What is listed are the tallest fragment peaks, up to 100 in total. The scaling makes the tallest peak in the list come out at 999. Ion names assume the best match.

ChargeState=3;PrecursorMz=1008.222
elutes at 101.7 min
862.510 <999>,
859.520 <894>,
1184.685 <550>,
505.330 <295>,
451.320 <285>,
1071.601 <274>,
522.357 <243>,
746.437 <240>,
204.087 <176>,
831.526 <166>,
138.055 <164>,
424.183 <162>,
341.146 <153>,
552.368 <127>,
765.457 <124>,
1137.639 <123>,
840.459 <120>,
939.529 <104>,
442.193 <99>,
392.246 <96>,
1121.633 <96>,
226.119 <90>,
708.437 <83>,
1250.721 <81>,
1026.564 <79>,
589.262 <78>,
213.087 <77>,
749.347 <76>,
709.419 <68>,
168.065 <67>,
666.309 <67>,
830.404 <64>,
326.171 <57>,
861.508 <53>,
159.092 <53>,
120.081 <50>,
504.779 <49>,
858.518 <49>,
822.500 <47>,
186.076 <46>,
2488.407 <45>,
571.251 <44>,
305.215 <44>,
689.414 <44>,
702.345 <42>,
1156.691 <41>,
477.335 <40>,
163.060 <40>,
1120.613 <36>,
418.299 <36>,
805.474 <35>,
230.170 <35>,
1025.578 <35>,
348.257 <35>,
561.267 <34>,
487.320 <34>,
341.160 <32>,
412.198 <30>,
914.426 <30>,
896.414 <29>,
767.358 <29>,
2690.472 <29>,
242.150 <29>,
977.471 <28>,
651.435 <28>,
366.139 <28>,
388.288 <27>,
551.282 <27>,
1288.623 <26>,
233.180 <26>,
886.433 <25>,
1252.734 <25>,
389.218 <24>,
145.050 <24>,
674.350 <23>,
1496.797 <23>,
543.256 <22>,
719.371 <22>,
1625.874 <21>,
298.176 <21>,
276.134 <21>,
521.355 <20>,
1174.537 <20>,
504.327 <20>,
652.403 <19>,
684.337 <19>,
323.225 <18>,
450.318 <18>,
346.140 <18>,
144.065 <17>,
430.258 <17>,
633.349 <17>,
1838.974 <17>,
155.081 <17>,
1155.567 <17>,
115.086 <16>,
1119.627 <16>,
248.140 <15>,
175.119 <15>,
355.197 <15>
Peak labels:
mz,ion
120.081,immonium F
155.081,int. PG
159.092,immonium W
213.087,int. PD
226.119,int. PQ
242.150,int. IQ
248.140,int. QF-CO
276.134,int. QF
298.176,int. IPS
305.215,whole tag
326.171,int. IPD
341.146,int. PQD
341.160,int. PGW
355.197,int. IPSG
389.218,int. FIQ
392.246,b1
412.198,int. PGWA
442.193,int. PQDT
451.320,y1
477.335,a2
487.320,b2-H2O
505.330,b2
522.357,y2
551.282,int. PDLPQ
589.262,int. PQDTF
666.309,int. PDLPQD
689.414,b4
702.345,int. PQDTFI
708.437,y3
746.437,b5
765.457,y4
831.526,a6
859.520,b6
862.510,y5
1071.601,b8
1120.613,y7-NH3
1137.639,y7
1156.691,a9
1184.685,b9
1250.721,y8
1625.874,b13
1838.974,y13
Candidates:
#1 [TMTpro]-SIPSGIPDLPQDTFIQFPGWAK[TMTpro], 99%
Molecular formula: C130[13C]14H218N28[15N]4O38
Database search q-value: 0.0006
Source protein: Beta-galactosidase (Glb1, A6I3N5)
Residues: 559-580
Observed mass: 3021.644 Da

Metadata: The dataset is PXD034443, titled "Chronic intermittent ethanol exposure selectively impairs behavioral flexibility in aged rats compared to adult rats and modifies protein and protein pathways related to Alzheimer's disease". The sample analysed here came from Rattus norvegicus. Recorded for this sample: material: hippocampus; time: aged (70 weeks old at start); tmt mix: ethanol gavage and water gavage rats; fraction: 12. The digest was prepared with trypsin. The mass spectrometer used for acquisition was Q Exactive HF.